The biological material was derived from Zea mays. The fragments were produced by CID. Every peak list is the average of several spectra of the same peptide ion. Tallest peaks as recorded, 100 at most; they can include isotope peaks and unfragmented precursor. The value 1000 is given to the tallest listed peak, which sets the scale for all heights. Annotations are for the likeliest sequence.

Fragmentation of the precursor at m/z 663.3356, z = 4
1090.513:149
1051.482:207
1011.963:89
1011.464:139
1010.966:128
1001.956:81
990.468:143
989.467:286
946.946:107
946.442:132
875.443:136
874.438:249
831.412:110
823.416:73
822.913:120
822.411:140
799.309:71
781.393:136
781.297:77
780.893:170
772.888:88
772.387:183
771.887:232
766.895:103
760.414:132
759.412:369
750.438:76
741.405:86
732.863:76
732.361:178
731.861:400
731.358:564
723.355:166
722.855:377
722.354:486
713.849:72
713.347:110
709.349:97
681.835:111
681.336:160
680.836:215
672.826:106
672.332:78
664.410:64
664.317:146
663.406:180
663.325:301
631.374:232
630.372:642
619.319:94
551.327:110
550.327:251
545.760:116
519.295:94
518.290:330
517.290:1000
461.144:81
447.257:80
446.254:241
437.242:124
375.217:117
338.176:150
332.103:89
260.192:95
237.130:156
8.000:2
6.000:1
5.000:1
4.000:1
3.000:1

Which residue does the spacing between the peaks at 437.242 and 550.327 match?
Gap of 113.085 observed, consistent with residue mass 113.084 for leucine or isoleucine (L/I).

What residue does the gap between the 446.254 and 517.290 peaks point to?
Here the gap is 71.036, a match for alanine (A) with its residue mass of 71.037.

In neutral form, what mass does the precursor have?
2649.313 Da, calculated as (m/z − 1.00728) × 4.

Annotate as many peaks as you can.
y2 at 260.192, y3 at 375.217, y4 at 446.254, y5 at 517.290, y6 at 630.372, y7 at 759.412, y8 at 874.438, y9 at 989.467, y10 at 1090.513, y10++ at 545.760, b2 at 237.130, b3 at 338.176, b4 at 437.242, b5 at 550.327, b7 at 750.438, b12++ at 680.836, b13++ at 731.358, b14++ at 780.893, b15++ at 831.412, b17++ at 946.442, b18++ at 1010.966, y7-H2O at 741.405, b13-H2O++ at 722.354, b14-H2O++ at 771.887, b15-H2O++ at 822.411, b18-H2O++ at 1001.956, parent++++ at 663.325, internal-TN(deam)D at 332.103, internal-TN(deam)DE at 461.144, y4 isotope at 447.257, y5 isotope at 518.290, y5 2nd isotope at 519.295, b5 isotope at 551.327, y6 isotope at 631.374, b12++ isotope at 681.336, b12++ 2nd isotope at 681.835, b13-H2O++ isotope at 722.855, b13-H2O++ 2nd isotope at 723.355, b13++ isotope at 731.861, b13++ 2nd isotope at 732.361, b13++ 3rd isotope at 732.863, y7 isotope at 760.414, b14-H2O++ isotope at 772.387, b14-H2O++ 2nd isotope at 772.888, b14++ isotope at 781.393, b15-H2O++ isotope at 822.913, b15-H2O++ 2nd isotope at 823.416, y8 isotope at 875.443, b17++ isotope at 946.946, y9 isotope at 990.468, b18++ isotope at 1011.464, b18++ 2nd isotope at 1011.963

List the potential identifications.
VHTVLISTQHDETVTN(deam)DEIAADLK, secure, 99%